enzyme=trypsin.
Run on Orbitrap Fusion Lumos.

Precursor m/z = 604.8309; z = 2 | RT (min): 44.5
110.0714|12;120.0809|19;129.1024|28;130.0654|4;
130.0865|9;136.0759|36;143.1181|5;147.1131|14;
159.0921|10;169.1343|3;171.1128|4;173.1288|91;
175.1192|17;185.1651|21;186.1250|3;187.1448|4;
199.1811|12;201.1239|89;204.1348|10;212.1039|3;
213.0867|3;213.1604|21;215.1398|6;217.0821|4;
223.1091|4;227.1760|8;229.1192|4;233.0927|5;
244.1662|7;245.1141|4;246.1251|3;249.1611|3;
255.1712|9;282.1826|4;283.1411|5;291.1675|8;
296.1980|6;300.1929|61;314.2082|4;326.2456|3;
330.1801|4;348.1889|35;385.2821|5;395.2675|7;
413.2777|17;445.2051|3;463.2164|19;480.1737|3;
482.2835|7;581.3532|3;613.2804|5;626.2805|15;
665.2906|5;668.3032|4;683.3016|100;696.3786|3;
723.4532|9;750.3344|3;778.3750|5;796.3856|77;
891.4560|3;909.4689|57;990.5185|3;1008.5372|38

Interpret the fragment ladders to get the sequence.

Charge 2+ and m/z 604.8309 put the neutral mass of the precursor at 1207.647 Da.

Series: y; read from: C-terminus; start: water plus a proton (19.018):
y1 147.1131: +128.0953 = K
y2 204.1348: +57.0217 = G
y3 291.1675: +87.0327 = S
y4 348.1889: +57.0214 = G
y5 463.2164: +115.0275 = D
y6 626.2805: +163.0641 = Y
y7 683.3016: +57.0211 = G
y8 796.3856: +113.0840 = L/I
y9 909.4689: +113.0833 = L/I
y10 1008.5372: +99.0683 = V
Mass difference, last y ion to MH+: 200.12 = maybe L/I + S, or T + V; order not shown

b series | from N-terminus | start H+ (1.007):
b2 201.1239: +200.1166 = maybe L/I + S, or T + V; order not shown
b3 300.1929: +99.0690 = V
b4 413.2777: +113.0848 = L/I

Partial sequence: [gap 200.1166]VLLGYDGSGK. Leu and Ile weigh the same, so both are written L.

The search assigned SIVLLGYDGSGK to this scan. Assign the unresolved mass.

200.1166 Da is SI, whose residues add up to 200.116.
The peptide's calculated mass is 1207.645 Da.

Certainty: 99%
Matched peaks: 683.3016 = y7; 173.1288 = a2; 201.1239 = b2; 796.3856 = y8; 300.1929 = b3; 909.4689 = y9; 1008.5372 = y10; 136.0759 = imm(Y); 348.1889 = y4; 129.1024 = y1-H2O; 213.1604 = int. IV; 185.1651 = int. IV-CO; 463.2164 = y5; 413.2777 = b4; 626.2805 = y6; 147.1131 = y1; 199.1811 = int. LL-CO; 204.1348 = y2; 130.0865 = y1-NH3; 227.1760 = int. LL; 291.1675 = y3; 395.2675 = b4-H2O; 143.1181 = int. LG-CO; 665.2906 = y7-H2O; 385.2821 = a4; 778.3750 = y8-H2O; 282.1826 = b3-H2O; 171.1128 = int. LG; 330.1801 = y4-H2O; 891.4560 = y9-H2O; 186.1250 = y2-H2O; 445.2051 = y5-H2O; 326.2456 = int. IVL